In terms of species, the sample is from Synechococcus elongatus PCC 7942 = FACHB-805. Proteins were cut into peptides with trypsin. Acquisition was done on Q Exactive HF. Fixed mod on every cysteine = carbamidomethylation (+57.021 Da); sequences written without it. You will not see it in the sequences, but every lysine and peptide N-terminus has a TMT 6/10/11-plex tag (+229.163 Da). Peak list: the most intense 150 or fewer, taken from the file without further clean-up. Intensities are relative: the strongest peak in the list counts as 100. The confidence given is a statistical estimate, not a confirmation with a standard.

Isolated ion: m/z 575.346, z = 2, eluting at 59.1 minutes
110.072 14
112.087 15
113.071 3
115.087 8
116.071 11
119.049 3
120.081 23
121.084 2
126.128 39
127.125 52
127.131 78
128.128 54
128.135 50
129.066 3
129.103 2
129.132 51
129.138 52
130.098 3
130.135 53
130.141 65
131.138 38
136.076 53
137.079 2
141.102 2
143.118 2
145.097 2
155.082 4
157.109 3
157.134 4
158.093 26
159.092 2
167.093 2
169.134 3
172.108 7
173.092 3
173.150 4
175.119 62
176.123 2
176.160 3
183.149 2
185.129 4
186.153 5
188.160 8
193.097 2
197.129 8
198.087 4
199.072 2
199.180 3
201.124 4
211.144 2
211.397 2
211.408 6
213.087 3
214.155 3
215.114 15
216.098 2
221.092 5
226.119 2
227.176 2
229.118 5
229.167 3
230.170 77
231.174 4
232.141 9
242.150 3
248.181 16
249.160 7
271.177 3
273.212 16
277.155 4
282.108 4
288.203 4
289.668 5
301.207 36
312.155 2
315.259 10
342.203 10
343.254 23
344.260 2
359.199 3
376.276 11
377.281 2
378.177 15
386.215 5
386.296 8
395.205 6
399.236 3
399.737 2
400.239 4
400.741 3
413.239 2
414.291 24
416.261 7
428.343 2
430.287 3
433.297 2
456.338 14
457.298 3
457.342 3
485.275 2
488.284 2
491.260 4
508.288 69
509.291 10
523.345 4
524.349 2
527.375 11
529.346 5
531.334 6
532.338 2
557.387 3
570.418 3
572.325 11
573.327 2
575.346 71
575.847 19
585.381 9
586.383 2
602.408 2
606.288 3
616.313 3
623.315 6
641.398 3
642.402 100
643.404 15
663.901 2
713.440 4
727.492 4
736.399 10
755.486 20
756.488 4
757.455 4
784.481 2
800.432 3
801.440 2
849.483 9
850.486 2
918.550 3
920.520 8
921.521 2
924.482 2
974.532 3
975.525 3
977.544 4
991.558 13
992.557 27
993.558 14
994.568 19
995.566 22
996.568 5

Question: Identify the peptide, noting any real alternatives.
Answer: AILDIYGR
Probability: 0.99

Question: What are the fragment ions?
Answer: immonium R-17 112.087, reporter ion 126.128, reporter ion 127.125, reporter ion 127.131, reporter ion 128.128, reporter ion 128.135, reporter ion 129.132, reporter ion 129.138, reporter ion 130.135, reporter ion 130.141, reporter ion 131.138, immonium Y 136.076, immonium Y+i 137.079, y1-18 157.109, y1-17 158.093, y1 175.119, y1+i 176.123, int YG-28 193.097, int IL-28 199.180, int LD-28 201.124, y2-17 215.114, int YG 221.092, int IL 227.176, int LD 229.118, cleaved tag 230.170, cleaved tag+i 231.174, y2 232.141, int IY-28 249.160, a1 273.212, int IY 277.155, b1 301.207, int ILD 342.203, y3-17 378.177, a2 386.296, y3 395.205, b2 414.291, y4-17 491.260, y4 508.288, y4+i 509.291, b3 527.375, prec^2 575.346, prec^2+i 575.847, y5-17 606.288, y5 623.315, b4 642.402, b4+i 643.404, a5 727.492, y6 736.399, b5 755.486, b5+i 756.488, y7 849.483, y7+i 850.486, b6 918.550

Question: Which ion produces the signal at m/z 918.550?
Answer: The peak at m/z 918.550 is assigned to b6, which represents the first 6 residues (AILDIY), charge 1+.

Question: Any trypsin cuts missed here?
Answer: None.

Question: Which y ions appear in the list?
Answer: y1, y2, y3, y4, y5, y6 and y7.